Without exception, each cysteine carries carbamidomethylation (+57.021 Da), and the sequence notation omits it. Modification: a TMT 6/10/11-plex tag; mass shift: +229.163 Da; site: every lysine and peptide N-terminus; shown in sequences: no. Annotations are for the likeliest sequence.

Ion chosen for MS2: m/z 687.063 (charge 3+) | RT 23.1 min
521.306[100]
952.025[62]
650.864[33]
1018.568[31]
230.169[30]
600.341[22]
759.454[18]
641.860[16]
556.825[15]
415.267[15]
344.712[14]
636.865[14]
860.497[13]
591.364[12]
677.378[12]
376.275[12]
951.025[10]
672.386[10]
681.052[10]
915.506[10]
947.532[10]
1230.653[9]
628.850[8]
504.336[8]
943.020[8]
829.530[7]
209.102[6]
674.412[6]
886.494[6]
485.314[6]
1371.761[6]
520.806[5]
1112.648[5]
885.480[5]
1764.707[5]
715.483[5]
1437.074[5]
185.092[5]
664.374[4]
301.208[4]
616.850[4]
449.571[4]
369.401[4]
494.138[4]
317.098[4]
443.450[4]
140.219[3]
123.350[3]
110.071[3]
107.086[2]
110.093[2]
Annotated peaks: 376.275 (y1 +K), 504.336 (y2 +Q), 591.364 (y3 +S), 344.712 (y4^2 +P), 759.454 (y5 +A), 860.497 (y6 +T), 947.532 (y7 +S), 1018.568 (y8 +A), 1230.653 (y10 +PD), 301.208 (b1 +A), 715.483 (b3 +GK), 829.530 (b4 +N), 415.267 (b4^2), 521.306 (b6^2 +PD), 1112.648 (b7 +A), 556.825 (b7^2), 600.341 (b8^2 +S), 650.864 (b9^2 +T), 1371.761 (b10 +A), 641.860 (b9-H2O^2), 677.378 (b10-H2O^2), 681.052 (precursor-H2O^3), 185.092 (PS internal), 230.169 (whole tag)
Plausible peptides:
  AGKNPDASTAPSQK	0.99
Calculated mass: 2058.1678 Da | Protein match: Uncharacterized protein (H1-8, A0ABI7Y2M8) | Measured neutral mass: 2058.167 Da

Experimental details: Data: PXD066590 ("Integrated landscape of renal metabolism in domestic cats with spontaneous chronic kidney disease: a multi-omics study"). Organism(s): Felis catus. The sample: material: kidney cortex. The protease here was trypsin. The spectra were recorded on Orbitrap Fusion Lumos.